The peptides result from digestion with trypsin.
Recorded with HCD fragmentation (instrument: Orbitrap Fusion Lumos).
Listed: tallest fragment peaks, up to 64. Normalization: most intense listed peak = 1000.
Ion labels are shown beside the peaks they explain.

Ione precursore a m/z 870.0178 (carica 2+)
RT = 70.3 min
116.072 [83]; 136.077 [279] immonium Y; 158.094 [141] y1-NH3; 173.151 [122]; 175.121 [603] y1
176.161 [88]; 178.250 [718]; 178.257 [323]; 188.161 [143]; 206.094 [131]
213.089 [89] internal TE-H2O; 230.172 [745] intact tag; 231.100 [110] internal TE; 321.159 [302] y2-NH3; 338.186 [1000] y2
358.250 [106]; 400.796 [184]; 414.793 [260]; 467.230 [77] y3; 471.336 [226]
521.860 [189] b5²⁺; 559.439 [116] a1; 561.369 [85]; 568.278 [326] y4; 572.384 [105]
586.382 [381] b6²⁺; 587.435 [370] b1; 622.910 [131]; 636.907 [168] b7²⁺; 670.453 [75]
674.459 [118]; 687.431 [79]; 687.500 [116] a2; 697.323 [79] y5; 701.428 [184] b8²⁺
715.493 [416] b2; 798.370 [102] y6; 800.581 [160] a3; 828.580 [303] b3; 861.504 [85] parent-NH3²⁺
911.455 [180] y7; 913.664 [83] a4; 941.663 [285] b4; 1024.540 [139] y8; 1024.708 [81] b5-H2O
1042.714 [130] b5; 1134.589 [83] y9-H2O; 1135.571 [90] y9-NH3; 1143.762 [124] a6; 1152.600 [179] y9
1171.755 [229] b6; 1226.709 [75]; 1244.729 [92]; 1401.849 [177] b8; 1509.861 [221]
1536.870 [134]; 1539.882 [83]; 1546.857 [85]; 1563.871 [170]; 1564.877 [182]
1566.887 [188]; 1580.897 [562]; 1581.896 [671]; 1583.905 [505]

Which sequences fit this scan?
(tmt)-K(tmt)QLLTETEYR
Reliability: firm, 99%

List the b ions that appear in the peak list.
b1, b2, b3, b4, b5, b6, b7 and b8.

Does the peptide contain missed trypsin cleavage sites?
1, C-terminal to K1.